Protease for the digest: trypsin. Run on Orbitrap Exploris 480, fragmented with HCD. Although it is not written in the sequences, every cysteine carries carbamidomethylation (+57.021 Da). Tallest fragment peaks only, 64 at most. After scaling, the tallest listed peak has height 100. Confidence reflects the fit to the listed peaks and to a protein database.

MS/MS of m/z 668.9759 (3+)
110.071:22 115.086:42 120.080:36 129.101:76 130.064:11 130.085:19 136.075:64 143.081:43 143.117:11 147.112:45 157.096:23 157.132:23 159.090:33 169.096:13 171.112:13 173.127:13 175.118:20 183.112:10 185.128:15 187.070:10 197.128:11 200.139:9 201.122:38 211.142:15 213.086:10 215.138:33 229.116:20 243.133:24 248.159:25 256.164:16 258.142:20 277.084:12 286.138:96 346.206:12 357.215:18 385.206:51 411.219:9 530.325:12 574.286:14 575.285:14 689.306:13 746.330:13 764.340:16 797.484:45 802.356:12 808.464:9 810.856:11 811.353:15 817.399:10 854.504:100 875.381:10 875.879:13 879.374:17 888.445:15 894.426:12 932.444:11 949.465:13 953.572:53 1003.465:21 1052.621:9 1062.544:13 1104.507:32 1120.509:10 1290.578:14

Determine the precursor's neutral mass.
2003.906 Da, from (m/z − 1.00728) × 3.

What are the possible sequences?
AALEESNWTDAKDYYTK [almost certain]

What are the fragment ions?
115.086 -> a2; 129.101 -> y1-H2O; 130.085 -> y1-NH3; 136.075 -> immonium Y; 143.081 -> b2; 147.112 -> y1; 159.090 -> immonium W; 248.159 -> y2; 256.164 -> b3; 385.206 -> b4; 411.219 -> y3; 574.286 -> y4; 689.306 -> y5; 746.330 -> y12++; 802.356 -> y13-NH3++; 810.856 -> y13++; 811.353 -> y13++ iso1; 817.399 -> y6; 875.381 -> y14++; 875.879 -> y14++ iso1; 879.374 -> b15++; 888.445 -> y7; 1003.465 -> y8; 1104.507 -> y9; 1290.578 -> y10